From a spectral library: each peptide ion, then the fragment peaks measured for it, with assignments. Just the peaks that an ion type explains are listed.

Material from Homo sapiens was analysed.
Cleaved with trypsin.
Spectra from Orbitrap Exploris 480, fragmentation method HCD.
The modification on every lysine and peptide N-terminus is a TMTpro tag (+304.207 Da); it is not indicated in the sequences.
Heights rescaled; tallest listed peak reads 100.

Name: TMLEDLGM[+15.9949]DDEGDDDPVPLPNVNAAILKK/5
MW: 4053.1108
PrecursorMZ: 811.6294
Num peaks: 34
169.134 38 internal PV-CO
183.149 37 internal PL-CO
184.108 10 internal PN-CO
197.129 11 internal PV
211.145 22 internal PL
212.103 79 internal PN
263.070 13 internal M[+15.9949]D
305.214 33 whole tag
311.172 24 internal PNV
320.092 11 internal GM[+15.9949]D
406.263 21 b1
435.117 8 internal GM[+15.9949]DD
442.315 12 y2++
451.320 87 y1
496.251 10 internal PNVNA
498.857 29 y3++
537.302 35 b2
555.398 22 y4++
559.362 10 y10+++
559.696 11 y10+++ isotope
590.917 39 y5++
626.434 21 y6++
650.386 37 b3
683.457 39 y7++
732.993 10 y8++
733.495 11 y8++ isotope
779.431 22 b4
838.538 49 y10++
894.456 100 b5
943.610 20 y12++
996.706 18 y3
1007.541 31 b6
1064.565 16 b7
1211.599 11 b8
Certainty: 99%